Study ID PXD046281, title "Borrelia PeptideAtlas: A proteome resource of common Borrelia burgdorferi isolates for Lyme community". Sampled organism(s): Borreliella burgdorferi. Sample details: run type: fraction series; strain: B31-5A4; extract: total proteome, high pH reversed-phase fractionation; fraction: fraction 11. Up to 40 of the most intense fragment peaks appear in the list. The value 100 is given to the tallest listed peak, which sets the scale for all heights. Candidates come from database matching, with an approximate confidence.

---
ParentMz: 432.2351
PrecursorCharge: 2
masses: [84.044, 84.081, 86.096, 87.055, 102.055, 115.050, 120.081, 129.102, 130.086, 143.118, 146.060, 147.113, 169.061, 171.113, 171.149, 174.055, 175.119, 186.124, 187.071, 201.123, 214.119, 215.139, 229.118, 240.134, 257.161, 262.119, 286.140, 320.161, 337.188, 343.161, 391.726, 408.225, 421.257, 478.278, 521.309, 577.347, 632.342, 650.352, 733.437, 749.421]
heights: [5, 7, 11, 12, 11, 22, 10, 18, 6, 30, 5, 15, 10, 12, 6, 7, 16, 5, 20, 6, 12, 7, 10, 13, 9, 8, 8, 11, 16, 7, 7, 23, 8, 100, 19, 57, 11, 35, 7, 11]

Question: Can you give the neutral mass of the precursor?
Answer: 862.456 Da, obtained as 2 × (m/z − 1.00728).

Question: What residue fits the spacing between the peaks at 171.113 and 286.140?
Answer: That is a gap of 115.027, so it matches asparagine (N) with deamidation (residue mass 115.027).

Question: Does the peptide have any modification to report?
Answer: Yes, the following: deamidation on N3.

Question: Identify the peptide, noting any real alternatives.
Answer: GIN(deam)GLFNK
Est. probability: 99%

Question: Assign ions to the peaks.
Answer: imm(K-NH3) = 84.081 | imm(L/I) = 86.096 | imm(N) = 87.055 | imm(F) = 120.081 | y1-H2O = 129.102 | y1-NH3 = 130.086 | a2 = 143.118 | y1 = 147.113 | b2 = 171.113 | b3 = 286.140 | b4 = 343.161 | y3 = 408.225 | y4 = 521.309

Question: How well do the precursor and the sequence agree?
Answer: Compared with the calculated m/z (432.2347), the error amounts to +0.9 ppm.

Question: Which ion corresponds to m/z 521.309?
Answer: For m/z 521.309, the assignment is y4: the last 4 residues (LFNK), charge 1+.